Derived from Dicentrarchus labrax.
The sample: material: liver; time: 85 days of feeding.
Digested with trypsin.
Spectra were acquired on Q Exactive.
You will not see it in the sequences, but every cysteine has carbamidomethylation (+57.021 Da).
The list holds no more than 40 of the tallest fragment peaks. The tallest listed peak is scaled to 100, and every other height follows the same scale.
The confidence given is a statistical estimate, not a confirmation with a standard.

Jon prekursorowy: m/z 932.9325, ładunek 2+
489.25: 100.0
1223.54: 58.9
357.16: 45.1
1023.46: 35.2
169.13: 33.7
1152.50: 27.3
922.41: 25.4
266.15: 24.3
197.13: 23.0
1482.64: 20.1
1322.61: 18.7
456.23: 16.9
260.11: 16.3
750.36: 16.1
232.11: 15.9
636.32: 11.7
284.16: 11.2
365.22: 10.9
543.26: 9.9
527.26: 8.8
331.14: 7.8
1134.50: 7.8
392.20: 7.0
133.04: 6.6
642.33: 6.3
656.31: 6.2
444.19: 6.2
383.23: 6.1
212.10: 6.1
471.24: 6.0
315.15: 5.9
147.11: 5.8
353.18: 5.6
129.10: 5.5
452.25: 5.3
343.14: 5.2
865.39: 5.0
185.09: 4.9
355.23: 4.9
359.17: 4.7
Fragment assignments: 489.25 (y5), 1223.54 (y12), 357.16 (int(PVC)), 1023.46 (y10), 169.13 (int(PV-CO)), 1152.50 (y11), 922.41 (y9), 266.15 (b3-H2O), 197.13 (int(PV)), 1482.64 (y14), 1322.61 (y13), 456.23 (int(PVCV)), 260.11 (int(VC)), 750.36 (y7), 232.11 (int(VC-CO)), 636.32 (y6), 284.16 (b3), 365.22 (b4-H2O), 543.26 (b5), 527.26 (int(PVCVA)), 331.14 (int(CVA)), 1134.50 (y11-H2O), 392.20 (y4), 133.04 (Imm-C(cam)), 642.33 (b6), 656.31 (int(PVCVAE)), 444.19 (int(SPVC)), 383.23 (b4), 212.10 (int(PGG)), 147.11 (y1), 129.10 (y1-H2O), 343.14 (int(PGGM)), 865.39 (y8), 185.09 (int(SP)), 355.23 (a4), 359.17 (int(VCV))
Peptide call: VSPVCVAETGDNFPGGMK 95%
Mods: only the fixed ones | Chemical formula: C79H125N21O27S2 | Precursor error: +0.5 ppm | Cleavages seen: 13 of 17 | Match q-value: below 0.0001 | Protein: chymotrypsin (LOC127351039, A0A8C4GRJ5) | Protein's organism: Dicentrarchus labrax | Residues the ladder does not order: V1-P3, G15-M17